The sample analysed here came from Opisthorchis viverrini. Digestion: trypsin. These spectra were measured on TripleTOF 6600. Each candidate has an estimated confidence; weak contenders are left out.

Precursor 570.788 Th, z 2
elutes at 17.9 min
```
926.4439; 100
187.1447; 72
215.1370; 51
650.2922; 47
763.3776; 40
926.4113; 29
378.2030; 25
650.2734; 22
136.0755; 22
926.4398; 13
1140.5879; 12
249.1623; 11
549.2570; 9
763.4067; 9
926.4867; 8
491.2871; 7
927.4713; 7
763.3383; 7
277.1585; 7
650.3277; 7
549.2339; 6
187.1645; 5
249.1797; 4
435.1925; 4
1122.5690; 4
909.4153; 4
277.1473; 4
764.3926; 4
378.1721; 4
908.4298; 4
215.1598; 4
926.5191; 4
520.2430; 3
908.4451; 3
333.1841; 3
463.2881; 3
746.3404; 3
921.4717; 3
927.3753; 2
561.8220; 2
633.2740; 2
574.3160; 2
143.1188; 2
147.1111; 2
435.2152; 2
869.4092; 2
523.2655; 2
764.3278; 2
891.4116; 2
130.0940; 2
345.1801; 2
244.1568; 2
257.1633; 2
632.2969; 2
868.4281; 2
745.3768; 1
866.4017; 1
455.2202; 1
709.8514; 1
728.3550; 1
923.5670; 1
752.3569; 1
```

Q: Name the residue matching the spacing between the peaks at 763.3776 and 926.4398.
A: The gap equals 163.0622 and corresponds to tyrosine (Y), which has a residue mass of 163.0633.

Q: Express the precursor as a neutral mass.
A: The m/z less the proton mass (1.00728), all multiplied by 2, is 1139.561 Da.

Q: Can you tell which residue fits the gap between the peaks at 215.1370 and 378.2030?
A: The gap amounts to 163.0660; the matching residue is tyrosine (Y) at residue mass 163.0633.

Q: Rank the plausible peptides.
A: TLYITNC(cam)QK
Match confidence: almost certain

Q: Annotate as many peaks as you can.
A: y1 (147.1111) | y5 (650.2922) | y6 (763.3776) | y7 (926.4398) | b2 (215.1370) | b3 (378.2030) | b4 (491.2871) | b7 (866.4017) | y5-NH3 (633.2740) | y6-NH3 (746.3404) | y7-H2O (908.4298) | y7-NH3 (909.4153) | b5-H2O (574.3160) | a2 (187.1447) | a4 (463.2881) | immonium Y (136.0755)

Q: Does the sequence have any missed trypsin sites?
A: It has none.

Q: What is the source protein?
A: Uncharacterized protein (X801_08048, A0A1S8WNZ4), residues 149 to 157.

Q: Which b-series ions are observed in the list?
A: b2, b3, b4 and b7.